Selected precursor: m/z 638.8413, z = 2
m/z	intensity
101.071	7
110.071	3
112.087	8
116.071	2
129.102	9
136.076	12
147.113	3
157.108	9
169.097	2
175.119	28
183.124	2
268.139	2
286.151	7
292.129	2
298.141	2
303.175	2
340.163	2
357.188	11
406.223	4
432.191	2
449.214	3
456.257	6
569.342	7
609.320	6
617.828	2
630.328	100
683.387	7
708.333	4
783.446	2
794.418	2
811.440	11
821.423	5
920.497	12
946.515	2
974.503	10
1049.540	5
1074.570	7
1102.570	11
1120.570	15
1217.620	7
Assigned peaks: immonium Q (101.071), immonium R-NH3 (112.087), immonium Y (136.076), y1-H2O (157.108), y1 (175.119), y2-NH3 (286.151), internal-QY (292.129), y2 (303.175), b3-NH3 (340.163), b3 (357.188), b7 2+ (406.223), y3-NH3 (449.214), b4 (456.257), b5 (569.342), precursor-NH3 2+ (630.328), b6 (683.387), y5 (708.333), a7 (783.446), b7-NH3 (794.418), b7 (811.440), y6 (821.423), y7 (920.497), a8 (946.515), b8 (974.503), y8 (1049.540), a9 (1074.570), b9 (1102.570), y9 (1120.570)
Peptide: RAEVLNQYQR
Reliability: very strong
Modified residues: none; Precursor mass error: -0.3 ppm; Matched intensity: 88%; Bond coverage: 9 of 9; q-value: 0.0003; Observed mass: 1275.668 Da; Residues the ladder does not order: none

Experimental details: Material from Mus musculus was analysed. The peptides result from digestion with trypsin. Acquisition was done on Q Exactive.